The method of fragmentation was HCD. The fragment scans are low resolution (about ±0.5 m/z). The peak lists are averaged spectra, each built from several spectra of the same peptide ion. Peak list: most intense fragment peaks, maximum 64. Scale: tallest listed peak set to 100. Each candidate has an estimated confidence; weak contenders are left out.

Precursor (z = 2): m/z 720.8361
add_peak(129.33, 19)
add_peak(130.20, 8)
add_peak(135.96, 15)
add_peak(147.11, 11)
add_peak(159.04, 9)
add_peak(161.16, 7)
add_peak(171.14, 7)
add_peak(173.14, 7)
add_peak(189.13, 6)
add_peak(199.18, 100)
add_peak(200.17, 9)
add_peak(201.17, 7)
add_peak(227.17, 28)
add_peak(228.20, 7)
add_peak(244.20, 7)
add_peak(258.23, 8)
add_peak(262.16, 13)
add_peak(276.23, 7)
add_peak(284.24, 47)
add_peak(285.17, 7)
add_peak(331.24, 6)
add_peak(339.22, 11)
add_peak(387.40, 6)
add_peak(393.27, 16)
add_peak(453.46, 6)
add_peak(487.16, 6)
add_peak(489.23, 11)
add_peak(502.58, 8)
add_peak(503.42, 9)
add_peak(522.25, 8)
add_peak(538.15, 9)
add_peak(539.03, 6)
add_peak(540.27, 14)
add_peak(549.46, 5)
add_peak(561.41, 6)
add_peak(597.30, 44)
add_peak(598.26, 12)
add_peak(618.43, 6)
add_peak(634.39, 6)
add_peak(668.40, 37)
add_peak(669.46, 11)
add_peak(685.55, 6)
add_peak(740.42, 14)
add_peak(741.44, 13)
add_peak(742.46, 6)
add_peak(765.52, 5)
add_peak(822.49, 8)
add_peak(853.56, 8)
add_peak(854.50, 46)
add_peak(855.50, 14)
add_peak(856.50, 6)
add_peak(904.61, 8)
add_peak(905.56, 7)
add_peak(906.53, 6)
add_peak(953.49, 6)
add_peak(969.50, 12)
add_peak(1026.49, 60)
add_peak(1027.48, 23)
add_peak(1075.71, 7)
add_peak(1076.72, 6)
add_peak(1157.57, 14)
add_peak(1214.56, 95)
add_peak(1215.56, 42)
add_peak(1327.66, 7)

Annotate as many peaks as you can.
{"y1 +K": 147.11, "y2 +D": 262.16, "y3 +M": 393.27, "y4 +F": 540.27, "y5 +G": 597.30, "y6 +A": 668.40, "y7 +W": 854.50, "y8 +D": 969.50, "y9 +G": 1026.49, "y10 +M": 1157.57, "y11 +G": 1214.56, "y12 +L": 1327.66, "b2 +LL": 227.17, "b3 +G": 284.24, "y2-18": 244.20, "y4-18": 522.25, "a2": 199.18, "a4": 387.40, "imm. W": 159.04, "y5 isotope": 598.26, "y6 isotope": 669.46, "y7 isotope": 855.50, "y9 isotope": 1027.48, "y11 isotope": 1215.56}

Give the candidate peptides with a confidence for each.
LLGMGDWAGFMDK, very high, 99%

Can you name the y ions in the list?
y1, y2, y3, y4, y5, y6, y7, y8, y9, y10, y11 and y12.

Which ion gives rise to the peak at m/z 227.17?
m/z 227.17 = b2; the first 2 residues (LL), charge 1+.

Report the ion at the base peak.
The signal at m/z 199.18 is annotated a2: the first 2 residues (LL), charge 1+, minus CO.

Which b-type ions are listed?
b2 and b3.